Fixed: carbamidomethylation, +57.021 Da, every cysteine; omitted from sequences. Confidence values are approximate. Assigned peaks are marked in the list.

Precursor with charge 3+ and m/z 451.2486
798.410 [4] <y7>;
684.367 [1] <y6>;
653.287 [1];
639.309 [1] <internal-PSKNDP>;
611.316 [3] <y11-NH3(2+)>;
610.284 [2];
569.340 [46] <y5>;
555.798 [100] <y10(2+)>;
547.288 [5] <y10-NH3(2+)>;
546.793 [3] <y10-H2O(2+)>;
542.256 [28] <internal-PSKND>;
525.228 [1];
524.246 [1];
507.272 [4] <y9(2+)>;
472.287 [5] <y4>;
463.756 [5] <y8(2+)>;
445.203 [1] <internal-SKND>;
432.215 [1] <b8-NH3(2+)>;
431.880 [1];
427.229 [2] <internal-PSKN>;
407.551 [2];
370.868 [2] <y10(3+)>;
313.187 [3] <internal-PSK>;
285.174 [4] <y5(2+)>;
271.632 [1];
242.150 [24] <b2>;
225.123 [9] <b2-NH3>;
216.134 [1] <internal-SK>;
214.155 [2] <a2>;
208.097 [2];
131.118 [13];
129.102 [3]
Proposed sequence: LQPSKNDPPSLR (secure, 99%)
Calculated mass: 1350.7256 Da; Precursor error: -1.2 ppm

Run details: Sample details: run type: standard. The data were collected using HCD fragmentation. These are synthetic peptides, not a digest.